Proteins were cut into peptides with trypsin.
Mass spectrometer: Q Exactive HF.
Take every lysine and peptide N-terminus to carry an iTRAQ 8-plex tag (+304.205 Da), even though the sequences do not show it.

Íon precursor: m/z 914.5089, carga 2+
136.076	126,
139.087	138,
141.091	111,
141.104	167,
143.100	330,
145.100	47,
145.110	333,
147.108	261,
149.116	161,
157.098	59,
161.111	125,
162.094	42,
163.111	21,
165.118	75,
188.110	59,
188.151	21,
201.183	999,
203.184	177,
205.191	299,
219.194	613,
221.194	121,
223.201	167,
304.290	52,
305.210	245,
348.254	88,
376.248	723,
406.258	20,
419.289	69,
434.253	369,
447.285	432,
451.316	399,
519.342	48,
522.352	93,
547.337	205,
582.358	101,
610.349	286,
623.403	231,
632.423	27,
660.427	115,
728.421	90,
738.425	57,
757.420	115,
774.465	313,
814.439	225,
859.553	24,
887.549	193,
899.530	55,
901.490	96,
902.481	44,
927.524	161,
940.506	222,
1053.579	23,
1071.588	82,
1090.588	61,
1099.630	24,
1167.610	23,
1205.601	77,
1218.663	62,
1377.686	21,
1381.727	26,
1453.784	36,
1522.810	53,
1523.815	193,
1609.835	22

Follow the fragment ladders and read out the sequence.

The precursor ion at m/z 914.5089 carries charge 2+, so its neutral mass is 1827.003 Da.

From the C-terminus, the y series, with water plus one proton (19.018) as its origin:
y1 451.316: +432.298 = K(+304.21)
y2 522.352: +71.036 = A
y3 623.403: +101.051 = T
y4 738.425: +115.022 = D
y5 901.490: +163.065 = Y
y7 1071.588: +170.098 = a mass that would fit A + V, or G + L/I
y8 1218.663: +147.075 = F
y9 1381.727: +163.064 = Y
From the final y ion to the full peptide (MH+): 446.28 = tentatively A + A, after taking off the terminal +304.21

b series from the N-terminal end, starting value H+ (1.007):
b1 376.248: +375.241 = A with the terminal +304.21
b2 447.285: +71.037 = A
b3 610.349: +163.064 = Y
b4 757.420: +147.071 = F
b5 814.439: +57.019 = G
b6 927.524: +113.085 = L/I
b7 1090.588: +163.064 = Y
b8 1205.601: +115.013 = D
b10 1377.686: +172.085 = a mass that would fit A + T
Subtracting water and the last b ion from MH+: 432.31 = K(+304.21)

matched_peptide = AAYFGIYDTAK; calculated_mass = 1827.003 Da. The steps do not tell L from I, so the letters chosen there are not shown by the ladders.

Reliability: confident
Assigned peaks: 136.076 (imm Y), 305.210 (intact tag), 348.254 (a1), 376.248 (b1), 419.289 (a2), 447.285 (b2), 451.316 (y1), 522.352 (y2), 582.358 (a3), 610.349 (b3), 623.403 (y3), 738.425 (y4), 757.420 (b4), 814.439 (b5), 899.530 (a6), 901.490 (y5), 927.524 (b6), 1053.579 (y7-H2O), 1071.588 (y7), 1090.588 (b7), 1205.601 (b8), 1218.663 (y8), 1377.686 (b10), 1381.727 (y9)